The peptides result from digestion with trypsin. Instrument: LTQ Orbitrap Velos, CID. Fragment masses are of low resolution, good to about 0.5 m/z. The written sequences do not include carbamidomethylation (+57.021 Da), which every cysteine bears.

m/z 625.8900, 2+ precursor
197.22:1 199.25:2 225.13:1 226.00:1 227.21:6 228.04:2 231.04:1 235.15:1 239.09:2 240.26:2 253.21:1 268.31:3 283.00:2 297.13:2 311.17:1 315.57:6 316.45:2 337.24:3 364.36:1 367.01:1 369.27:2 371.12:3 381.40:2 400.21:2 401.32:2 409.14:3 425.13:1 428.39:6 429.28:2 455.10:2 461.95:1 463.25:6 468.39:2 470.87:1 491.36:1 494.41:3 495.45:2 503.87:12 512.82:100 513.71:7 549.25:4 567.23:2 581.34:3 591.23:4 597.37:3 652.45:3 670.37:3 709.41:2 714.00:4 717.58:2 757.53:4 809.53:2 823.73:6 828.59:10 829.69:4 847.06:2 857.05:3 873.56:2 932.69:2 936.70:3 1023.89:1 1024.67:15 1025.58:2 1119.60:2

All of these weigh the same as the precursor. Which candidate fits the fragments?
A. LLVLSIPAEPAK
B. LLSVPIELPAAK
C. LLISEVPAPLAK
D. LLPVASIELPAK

D, peptide LLPVASIELPAK.

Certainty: very strong, 99%
Peak assignments:
| m/z | ion |
|---|---|
| 227.21 | b2 |
| 428.39 | y4 |
| 429.28 | y4 isotope |
| 494.41 | b5 |
| 503.87 | y10-H2O(2+) |
| 512.82 | y10(2+) |
| 581.34 | b6 |
| 652.45 | y6-H2O |
| 670.37 | y6 |
| 757.53 | y7 |
| 828.59 | y8 |
| 829.69 | y8 isotope |
| 936.70 | b9 |
| 1024.67 | y10 |
| 1025.58 | y10 isotope |